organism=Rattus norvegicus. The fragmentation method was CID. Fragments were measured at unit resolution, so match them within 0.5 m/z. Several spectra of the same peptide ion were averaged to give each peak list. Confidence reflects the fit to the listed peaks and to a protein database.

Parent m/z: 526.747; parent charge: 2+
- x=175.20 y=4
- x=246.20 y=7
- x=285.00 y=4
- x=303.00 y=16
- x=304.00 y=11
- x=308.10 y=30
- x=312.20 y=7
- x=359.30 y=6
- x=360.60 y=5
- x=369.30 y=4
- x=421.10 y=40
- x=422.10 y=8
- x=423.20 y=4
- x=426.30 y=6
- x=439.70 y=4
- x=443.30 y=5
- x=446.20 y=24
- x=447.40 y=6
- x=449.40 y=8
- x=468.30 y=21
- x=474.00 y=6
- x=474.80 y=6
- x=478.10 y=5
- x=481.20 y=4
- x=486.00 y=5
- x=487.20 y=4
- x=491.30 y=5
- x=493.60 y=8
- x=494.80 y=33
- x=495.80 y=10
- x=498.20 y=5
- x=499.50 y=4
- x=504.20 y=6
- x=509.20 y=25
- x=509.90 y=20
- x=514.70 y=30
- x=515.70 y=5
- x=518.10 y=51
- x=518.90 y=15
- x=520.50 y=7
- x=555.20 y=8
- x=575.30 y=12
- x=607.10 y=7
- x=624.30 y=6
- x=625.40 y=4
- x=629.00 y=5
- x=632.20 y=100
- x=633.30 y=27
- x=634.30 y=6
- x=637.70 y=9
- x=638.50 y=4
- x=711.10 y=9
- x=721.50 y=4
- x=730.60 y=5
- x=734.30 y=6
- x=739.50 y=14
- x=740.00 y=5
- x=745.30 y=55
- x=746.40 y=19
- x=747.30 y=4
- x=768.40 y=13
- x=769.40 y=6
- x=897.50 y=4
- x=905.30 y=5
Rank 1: M(+15.99)C(+57.02)LGESLAR [confident]
Mods: oxidation on M1 and carbamidomethylation on C2
Elemental formula: C41H73N13O15S2
Theoretical neutral mass: 1051.4791 Da
Share of listed intensity explained: 50%
Bonds covered: 8 of 8
Identified fragments:
- x=175.20 y=4 "y1"
- x=246.20 y=7 "y2"
- x=285.00 y=4 "unknown"
- x=303.00 y=16 "unknown"
- x=304.00 y=11 "unknown"
- x=308.10 y=30 "b2"
- x=312.20 y=7 "unknown"
- x=359.30 y=6 "y3"
- x=360.60 y=5 "unknown"
- x=369.30 y=4 "unknown"
- x=421.10 y=40 "b3"
- x=422.10 y=8 "b3 isotope"
- x=423.20 y=4 "unknown"
- x=426.30 y=6 "unknown"
- x=439.70 y=4 "unknown"
- x=443.30 y=5 "unknown"
- x=446.20 y=24 "y4"
- x=447.40 y=6 "y4 isotope"
- x=449.40 y=8 "unknown"
- x=468.30 y=21 "unknown"
- x=474.00 y=6 "unknown"
- x=474.80 y=6 "unknown"
- x=478.10 y=5 "b4"
- x=481.20 y=4 "unknown"
- x=486.00 y=5 "unknown"
- x=487.20 y=4 "unknown"
- x=491.30 y=5 "unknown"
- x=493.60 y=8 "unknown"
- x=494.80 y=33 "unknown"
- x=495.80 y=10 "unknown"
- x=498.20 y=5 "unknown"
- x=499.50 y=4 "unknown"
- x=504.20 y=6 "unknown"
- x=509.20 y=25 "unknown"
- x=509.90 y=20 "unknown"
- x=514.70 y=30 "unknown"
- x=515.70 y=5 "unknown"
- x=518.10 y=51 "precursor-H2O^2"
- x=518.90 y=15 "unknown"
- x=520.50 y=7 "unknown"
- x=555.20 y=8 "unknown"
- x=575.30 y=12 "y5"
- x=607.10 y=7 "b5"
- x=624.30 y=6 "unknown"
- x=625.40 y=4 "unknown"
- x=629.00 y=5 "unknown"
- x=632.20 y=100 "y6"
- x=633.30 y=27 "y6 isotope"
- x=634.30 y=6 "unknown"
- x=637.70 y=9 "unknown"
- x=638.50 y=4 "unknown"
- x=711.10 y=9 "unknown"
- x=721.50 y=4 "unknown"
- x=730.60 y=5 "unknown"
- x=734.30 y=6 "unknown"
- x=739.50 y=14 "unknown"
- x=740.00 y=5 "unknown"
- x=745.30 y=55 "y7"
- x=746.40 y=19 "y7 isotope"
- x=747.30 y=4 "unknown"
- x=768.40 y=13 "unknown"
- x=769.40 y=6 "unknown"
- x=897.50 y=4 "unknown"
- x=905.30 y=5 "y8"